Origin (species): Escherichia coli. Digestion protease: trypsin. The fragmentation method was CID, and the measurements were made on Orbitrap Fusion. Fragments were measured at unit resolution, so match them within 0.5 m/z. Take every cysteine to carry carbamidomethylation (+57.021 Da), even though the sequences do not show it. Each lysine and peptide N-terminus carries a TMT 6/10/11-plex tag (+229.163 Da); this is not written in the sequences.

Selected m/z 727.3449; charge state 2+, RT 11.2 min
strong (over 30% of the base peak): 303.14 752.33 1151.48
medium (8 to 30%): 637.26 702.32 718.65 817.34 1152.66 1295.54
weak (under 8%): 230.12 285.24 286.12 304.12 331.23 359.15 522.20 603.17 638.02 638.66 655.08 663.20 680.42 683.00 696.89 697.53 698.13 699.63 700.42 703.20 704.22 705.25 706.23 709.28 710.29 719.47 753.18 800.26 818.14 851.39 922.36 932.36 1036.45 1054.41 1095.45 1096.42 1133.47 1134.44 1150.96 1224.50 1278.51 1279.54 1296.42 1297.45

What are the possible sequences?
* EYDDVANDQR	0.99

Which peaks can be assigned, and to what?
m/z 286.12: y2-NH3
m/z 303.14: y2
m/z 331.23: a1
m/z 359.15: b1
m/z 522.20: b2
m/z 603.17: y5
m/z 637.26: b3
m/z 702.32: y6
m/z 703.20: y6 iso1
m/z 718.65: parent-H2O^2
m/z 752.33: b4
m/z 753.18: b4 iso1
m/z 817.34: y7
m/z 851.39: b5
m/z 922.36: b6
m/z 932.36: y8
m/z 1036.45: b7
m/z 1095.45: y9
m/z 1096.42: y9 iso1
m/z 1133.47: b8-H2O
m/z 1134.44: b8-NH3
m/z 1151.48: b8
m/z 1152.66: b8 iso1
m/z 1279.54: b9